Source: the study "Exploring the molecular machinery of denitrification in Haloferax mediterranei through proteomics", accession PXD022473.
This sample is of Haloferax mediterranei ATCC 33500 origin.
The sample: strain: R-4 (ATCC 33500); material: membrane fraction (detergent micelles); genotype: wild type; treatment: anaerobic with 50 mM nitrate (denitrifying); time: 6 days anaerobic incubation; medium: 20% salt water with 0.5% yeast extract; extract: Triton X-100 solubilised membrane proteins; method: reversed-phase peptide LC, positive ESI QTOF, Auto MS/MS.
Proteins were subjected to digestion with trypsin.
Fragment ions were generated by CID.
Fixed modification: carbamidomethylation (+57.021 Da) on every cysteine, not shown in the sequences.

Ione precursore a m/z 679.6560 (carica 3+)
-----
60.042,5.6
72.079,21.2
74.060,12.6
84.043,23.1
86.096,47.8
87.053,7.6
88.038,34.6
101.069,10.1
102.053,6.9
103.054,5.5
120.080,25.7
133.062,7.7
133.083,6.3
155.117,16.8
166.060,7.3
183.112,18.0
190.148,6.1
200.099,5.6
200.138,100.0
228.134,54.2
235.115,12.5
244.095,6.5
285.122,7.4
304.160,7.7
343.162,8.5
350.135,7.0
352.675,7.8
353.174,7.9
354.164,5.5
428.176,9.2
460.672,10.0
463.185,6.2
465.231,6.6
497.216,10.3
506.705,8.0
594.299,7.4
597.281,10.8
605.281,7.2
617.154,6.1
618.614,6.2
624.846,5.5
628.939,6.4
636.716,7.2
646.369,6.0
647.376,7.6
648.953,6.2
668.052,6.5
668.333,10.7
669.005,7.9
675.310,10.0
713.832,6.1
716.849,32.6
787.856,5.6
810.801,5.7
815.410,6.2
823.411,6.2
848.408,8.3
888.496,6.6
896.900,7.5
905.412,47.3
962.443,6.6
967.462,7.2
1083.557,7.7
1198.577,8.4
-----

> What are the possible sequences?
NLDFDPHDFLTQFNTGR (very strong)

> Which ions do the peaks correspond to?
74.060	immonium T
84.043	immonium Q-NH3
86.096	immonium L/I
88.038	immonium D
101.069	immonium Q
120.080	immonium F
200.138	a2
228.134	b2
343.162	b3
352.675	y6-H2O^2
353.174	y6-NH3^2
497.216	internal FDPH
594.299	y5
668.333	y11^2
716.849	y12^2
823.411	y7
896.900	y15-NH3^2
905.412	y15^2
1083.557	y9
1198.577	y10

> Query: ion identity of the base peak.
Ion: a2. m/z: 200.138. Corresponds to the first 2 residues (NL), charge 1+, minus CO.

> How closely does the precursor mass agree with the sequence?
Error +3.6 ppm vs. calculated m/z 679.6535.

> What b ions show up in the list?
b2 and b3.